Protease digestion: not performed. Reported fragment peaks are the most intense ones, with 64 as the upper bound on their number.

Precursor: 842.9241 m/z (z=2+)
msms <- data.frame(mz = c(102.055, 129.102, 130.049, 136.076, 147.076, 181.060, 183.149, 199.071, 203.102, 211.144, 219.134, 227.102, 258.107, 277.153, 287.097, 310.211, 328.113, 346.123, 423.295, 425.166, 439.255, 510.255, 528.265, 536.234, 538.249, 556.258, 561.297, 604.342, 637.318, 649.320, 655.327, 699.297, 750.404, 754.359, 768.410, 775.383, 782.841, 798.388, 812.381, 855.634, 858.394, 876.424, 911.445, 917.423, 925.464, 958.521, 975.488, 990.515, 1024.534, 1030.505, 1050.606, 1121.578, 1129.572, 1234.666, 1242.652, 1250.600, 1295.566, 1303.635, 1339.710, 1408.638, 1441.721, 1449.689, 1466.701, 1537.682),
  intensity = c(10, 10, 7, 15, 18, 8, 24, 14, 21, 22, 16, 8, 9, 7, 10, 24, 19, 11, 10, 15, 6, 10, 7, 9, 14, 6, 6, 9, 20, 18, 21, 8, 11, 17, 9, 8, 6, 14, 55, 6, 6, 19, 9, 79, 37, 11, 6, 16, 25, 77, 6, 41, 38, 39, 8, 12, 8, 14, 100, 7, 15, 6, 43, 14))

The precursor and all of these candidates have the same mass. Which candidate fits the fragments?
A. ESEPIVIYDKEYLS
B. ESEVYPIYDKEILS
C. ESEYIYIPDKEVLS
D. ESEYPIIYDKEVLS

A fits best.

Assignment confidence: 99%
Matched peaks:
m/z 102.06: a1
m/z 136.08: imm Y
m/z 183.15: int PI-CO
m/z 199.07: b2-H2O
m/z 211.14: int PI
m/z 219.13: y2
m/z 227.10: int EP
m/z 277.15: int IY
m/z 310.21: int PIV
m/z 328.11: b3-H2O
m/z 346.12: b3
m/z 423.30: int PIVI
m/z 425.17: b4-H2O
m/z 439.26: int EPIV
m/z 528.27: a5
m/z 536.23: int YDKE
m/z 538.25: b5-H2O
m/z 556.26: b5
m/z 637.32: b6-H2O
m/z 655.33: b6
m/z 750.40: b7-H2O
m/z 754.36: y6
m/z 768.41: b7
m/z 917.42: y7
m/z 1030.51: y8
m/z 1129.57: y9
m/z 1242.65: y10
m/z 1303.64: b11
m/z 1339.71: y11
m/z 1466.70: b12